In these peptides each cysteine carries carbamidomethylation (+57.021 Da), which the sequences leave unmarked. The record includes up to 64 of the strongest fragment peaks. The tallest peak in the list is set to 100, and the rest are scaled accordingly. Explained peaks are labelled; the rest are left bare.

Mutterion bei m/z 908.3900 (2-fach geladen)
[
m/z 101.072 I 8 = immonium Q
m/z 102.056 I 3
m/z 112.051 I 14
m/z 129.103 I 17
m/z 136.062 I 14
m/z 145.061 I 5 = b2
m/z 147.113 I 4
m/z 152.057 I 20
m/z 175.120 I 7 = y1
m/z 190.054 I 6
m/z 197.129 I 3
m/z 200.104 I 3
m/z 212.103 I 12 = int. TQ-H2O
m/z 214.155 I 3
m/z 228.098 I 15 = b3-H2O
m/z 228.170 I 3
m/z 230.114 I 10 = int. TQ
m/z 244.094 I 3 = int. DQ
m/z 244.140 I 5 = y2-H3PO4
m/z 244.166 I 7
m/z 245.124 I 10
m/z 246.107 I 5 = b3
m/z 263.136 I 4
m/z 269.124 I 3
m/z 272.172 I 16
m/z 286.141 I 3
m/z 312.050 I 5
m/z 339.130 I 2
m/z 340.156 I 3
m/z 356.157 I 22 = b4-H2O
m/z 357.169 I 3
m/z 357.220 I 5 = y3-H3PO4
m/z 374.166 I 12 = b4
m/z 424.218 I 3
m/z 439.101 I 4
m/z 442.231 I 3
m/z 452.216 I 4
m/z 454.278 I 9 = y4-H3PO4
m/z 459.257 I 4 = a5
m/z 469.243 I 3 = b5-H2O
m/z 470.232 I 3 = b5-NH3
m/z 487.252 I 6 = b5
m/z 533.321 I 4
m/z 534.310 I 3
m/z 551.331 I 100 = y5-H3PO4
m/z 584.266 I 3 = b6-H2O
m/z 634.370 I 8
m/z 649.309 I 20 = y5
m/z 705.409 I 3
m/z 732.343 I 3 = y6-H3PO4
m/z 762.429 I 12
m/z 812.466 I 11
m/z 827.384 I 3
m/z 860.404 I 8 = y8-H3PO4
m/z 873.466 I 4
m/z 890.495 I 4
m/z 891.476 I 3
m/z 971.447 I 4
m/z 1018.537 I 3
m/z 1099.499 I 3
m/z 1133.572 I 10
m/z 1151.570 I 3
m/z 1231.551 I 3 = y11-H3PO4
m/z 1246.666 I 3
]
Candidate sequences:
1) SGTQIDQQGAT[Phospho]PPLS[Phospho]R 99%
Formula: C68H116N22O32P2; Calculated mass: 1814.7601 Da; Bond coverage: 6 of 15; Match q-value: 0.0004; Source protein: Exocyst complex component Sec3 (NCU09869, V5IM27); Location: 196-211; Species: Neurospora crassa; Observed mass: 1814.765 Da; Order taken from the database: S1-G2, D6-T11, P12-S15

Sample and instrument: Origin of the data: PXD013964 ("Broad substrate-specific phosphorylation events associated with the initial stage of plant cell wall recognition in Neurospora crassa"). The analysed material came from Neurospora crassa. Experimental condition: strain: FGSC 2489; genotype: wild type; medium: Vogel's salts, pre-grown on 2% sucrose; treatment: glucomannodextrins; dose: 2 mM; time: 2 minute; extract: IMAC phosphopeptide enrichment. The peptides result from digestion with trypsin. The mass spectrometer was Q Exactive.